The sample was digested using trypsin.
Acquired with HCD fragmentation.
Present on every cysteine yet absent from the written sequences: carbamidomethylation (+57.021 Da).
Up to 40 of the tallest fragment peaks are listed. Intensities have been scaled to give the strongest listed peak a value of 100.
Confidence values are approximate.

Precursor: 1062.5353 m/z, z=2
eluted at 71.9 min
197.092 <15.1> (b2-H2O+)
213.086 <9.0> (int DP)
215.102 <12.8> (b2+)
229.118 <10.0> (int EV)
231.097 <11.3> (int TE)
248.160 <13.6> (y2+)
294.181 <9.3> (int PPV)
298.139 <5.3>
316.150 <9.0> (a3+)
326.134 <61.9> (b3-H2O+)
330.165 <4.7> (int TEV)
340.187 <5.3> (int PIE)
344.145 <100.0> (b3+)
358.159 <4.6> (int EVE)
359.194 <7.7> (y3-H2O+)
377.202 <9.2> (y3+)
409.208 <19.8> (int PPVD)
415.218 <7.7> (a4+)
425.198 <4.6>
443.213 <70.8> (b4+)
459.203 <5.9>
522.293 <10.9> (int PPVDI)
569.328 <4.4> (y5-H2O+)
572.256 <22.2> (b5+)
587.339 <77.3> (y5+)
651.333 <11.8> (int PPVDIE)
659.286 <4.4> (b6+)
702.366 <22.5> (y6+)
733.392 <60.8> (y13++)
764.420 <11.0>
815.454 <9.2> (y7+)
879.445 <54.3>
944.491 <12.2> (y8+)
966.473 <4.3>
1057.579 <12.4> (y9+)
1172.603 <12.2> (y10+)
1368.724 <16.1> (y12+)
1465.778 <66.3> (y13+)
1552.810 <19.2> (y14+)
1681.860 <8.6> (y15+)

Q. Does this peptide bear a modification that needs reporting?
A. Yes. Present: acetylation on the N-terminus.

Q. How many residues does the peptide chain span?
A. The peptide has 19 residues.

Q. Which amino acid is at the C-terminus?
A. Lysine, K.

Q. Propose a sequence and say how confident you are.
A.
1. (ac)-ATEVESPPVDIEIDPIETK, 99%

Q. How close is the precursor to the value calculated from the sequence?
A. From the calculated m/z, 1062.5334, an error of +1.8 ppm follows.

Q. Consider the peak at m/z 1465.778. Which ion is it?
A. m/z 1465.778 is due to y13+, that is, the last 13 residues (PPVDIEIDPIETK), charge 1+.

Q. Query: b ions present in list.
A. b2, b3, b4, b5 and b6.